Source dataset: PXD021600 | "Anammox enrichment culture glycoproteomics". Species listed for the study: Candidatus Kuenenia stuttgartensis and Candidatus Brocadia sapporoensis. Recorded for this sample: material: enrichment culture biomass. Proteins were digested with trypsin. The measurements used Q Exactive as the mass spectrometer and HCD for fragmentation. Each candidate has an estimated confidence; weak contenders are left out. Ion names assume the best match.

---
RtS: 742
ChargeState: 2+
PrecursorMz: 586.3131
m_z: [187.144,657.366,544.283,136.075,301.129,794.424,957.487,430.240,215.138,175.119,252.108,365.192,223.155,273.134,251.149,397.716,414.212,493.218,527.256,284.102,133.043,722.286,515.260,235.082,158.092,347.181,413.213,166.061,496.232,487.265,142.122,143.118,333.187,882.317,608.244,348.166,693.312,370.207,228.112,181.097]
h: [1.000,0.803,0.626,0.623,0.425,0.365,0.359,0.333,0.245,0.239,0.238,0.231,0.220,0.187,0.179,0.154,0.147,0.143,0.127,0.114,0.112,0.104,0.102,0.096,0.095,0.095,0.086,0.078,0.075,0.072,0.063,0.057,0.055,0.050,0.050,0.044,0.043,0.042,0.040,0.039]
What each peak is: 187.14 is a2, 657.37 is y6, 544.28 is y5, 136.08 is imm(Y), 301.13 is internal YH, 794.42 is y7, 957.49 is y8, 430.24 is y4, 215.14 is b2, 175.12 is y1, 365.19 is internal HIN, 223.16 is internal HI-CO, 273.13 is internal YH-CO, 251.15 is internal HI, 397.72 is y7^2+, 414.21 is internal IYH, 527.26 is y5-NH3, 515.26 is b4, 158.09 is y1-NH3, 413.21 is y4-NH3, 487.27 is a4, 333.19 is y3
Putative IDs:
1. TIYHINPTGR - near certain, 99%
Elemental formula: C52H82N16O15
Monoisotopic mass: 1170.6146 Da
Precursor error: -2.5 ppm
Matched intensity: 82%
Cleavages seen: 7 of 9
Neutral mass: 1170.612 Da